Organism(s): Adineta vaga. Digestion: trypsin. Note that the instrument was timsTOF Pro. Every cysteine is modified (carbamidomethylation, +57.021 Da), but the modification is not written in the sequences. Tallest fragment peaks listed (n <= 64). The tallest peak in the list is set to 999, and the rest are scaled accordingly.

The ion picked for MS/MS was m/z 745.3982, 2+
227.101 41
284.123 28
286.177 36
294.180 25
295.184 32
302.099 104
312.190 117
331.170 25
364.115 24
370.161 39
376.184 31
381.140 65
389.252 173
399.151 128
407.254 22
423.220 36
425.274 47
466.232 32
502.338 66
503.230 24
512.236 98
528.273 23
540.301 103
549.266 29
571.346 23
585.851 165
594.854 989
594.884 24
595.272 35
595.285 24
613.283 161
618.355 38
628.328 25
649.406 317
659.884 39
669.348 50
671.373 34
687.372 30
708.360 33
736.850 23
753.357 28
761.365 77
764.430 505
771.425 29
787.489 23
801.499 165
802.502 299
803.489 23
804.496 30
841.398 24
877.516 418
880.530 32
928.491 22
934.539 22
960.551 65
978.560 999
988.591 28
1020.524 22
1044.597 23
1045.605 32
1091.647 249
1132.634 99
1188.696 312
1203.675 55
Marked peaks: y_3 +TIR 389.252 | y_4 +I 502.338 | y_5 +F 649.406 | y_6 +D 764.430 | y_7 +L 877.516 | y_8 +T 978.560 | y_9 +I 1091.647 | y_10 +P 1188.696 | y_10^2 594.854 | b_3 +N[Deamidated]GE 302.099 | b_4 +P 399.151 | b_5 +I 512.236 | b_6 +T 613.283 | b_8 +LD 841.398 | y_8-H2O 960.551 | y_10-H2O^2 585.851 | b_4-H2O 381.140 | b_6-H2O 595.272 | b_7-H2O 708.360 | internal-EP 227.101 | internal-GEP 284.123 | internal-PIT-H2O 294.180 | internal-PIT 312.190 | internal-PITL 425.274 | internal-PITLD 540.301 | internal-PITLDF 687.372
Top candidate: N[Deamidated]GEPITLDFITIR, 98%
Molecular formula: C67H108N16O22 | Error: -0.4 ppm | Intensity explained: 76% | Cleavages seen: 8 of 12 | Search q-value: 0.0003 | Order taken from the database: N1-E3, T11-R13